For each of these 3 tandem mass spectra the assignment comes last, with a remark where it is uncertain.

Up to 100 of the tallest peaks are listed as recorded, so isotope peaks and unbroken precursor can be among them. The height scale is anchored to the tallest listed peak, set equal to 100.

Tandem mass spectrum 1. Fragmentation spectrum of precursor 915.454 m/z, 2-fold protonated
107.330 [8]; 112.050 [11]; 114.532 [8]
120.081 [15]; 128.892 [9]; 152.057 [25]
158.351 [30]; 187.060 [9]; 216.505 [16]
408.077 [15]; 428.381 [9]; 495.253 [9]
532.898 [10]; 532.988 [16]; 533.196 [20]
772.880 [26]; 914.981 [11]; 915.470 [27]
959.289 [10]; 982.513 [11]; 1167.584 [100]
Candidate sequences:
* SSFNNINASISSINAYK, probability 0.60
Labelled peaks: y11 at 1167.584, b5-NH3 at 533.196, imm. F at 120.081, y9 at 982.513, y4 at 495.253

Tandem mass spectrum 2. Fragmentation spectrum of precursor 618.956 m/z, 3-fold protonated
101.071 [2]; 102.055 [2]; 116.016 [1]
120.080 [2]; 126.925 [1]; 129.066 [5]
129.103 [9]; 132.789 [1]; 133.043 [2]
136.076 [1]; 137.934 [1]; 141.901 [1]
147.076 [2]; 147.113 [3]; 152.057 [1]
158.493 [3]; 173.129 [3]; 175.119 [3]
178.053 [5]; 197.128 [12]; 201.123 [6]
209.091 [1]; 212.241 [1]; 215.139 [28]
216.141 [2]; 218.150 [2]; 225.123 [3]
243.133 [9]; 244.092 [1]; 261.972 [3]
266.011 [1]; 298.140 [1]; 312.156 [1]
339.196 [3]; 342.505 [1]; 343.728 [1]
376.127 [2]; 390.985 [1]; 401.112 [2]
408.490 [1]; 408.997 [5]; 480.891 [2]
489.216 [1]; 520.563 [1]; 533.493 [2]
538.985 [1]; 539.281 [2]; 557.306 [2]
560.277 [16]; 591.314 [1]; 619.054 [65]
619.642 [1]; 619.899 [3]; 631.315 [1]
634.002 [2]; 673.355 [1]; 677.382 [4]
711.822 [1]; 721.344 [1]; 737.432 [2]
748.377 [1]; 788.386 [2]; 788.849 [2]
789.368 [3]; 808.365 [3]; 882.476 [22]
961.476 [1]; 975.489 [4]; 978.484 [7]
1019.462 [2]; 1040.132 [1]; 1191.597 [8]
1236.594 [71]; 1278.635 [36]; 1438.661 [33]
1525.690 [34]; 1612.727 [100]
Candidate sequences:
* EISSC(cam)SNVWDFQARR, probability 0.99
Modifications: carbamidomethylation on C5; Formula: C78H119N25O26S; Backbone bonds with an ion: 9 of 14; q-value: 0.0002; Residues the ladder does not order: E1-I2, W9-D10, F11-R14
Labelled peaks: y13 at 1612.727, y10 at 1278.635, y12 at 1525.690, y11 at 1438.661, a2 at 215.139, b2 at 243.133, y9 at 1191.597, y7 at 978.484, int. IS at 201.123, y5 at 677.382, y1 at 175.119, int. IS-CO at 173.129, y5²⁺ at 339.196, b2-H2O at 225.123, a2 13C at 216.141, imm. C(cam) at 133.043, y8²⁺ at 539.281, a1 at 102.055, imm. F at 120.080, imm. Q at 101.071, b3-H2O at 312.156

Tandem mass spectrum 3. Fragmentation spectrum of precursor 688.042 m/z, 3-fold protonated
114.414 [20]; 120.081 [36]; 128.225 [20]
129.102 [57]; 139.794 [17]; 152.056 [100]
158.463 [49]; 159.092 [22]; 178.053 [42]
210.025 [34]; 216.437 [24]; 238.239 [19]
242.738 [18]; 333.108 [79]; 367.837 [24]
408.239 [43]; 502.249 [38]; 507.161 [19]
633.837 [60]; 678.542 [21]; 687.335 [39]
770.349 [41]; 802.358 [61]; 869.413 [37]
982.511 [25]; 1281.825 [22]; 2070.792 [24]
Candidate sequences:
* QRVLNNEIILVTC(cam)GSAFK, probability 0.60
Labelled peaks: y1-H2O at 129.102, y7 at 770.349, y8 at 869.413, imm. F at 120.081, y9 at 982.511

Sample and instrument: The sample under study is from Escherichia coli. Digestion of the proteins employed trypsin. Spectrometer: Q Exactive Plus. Processing: isotope clusters collapsed and converted to charge 1; other peaks left as measured.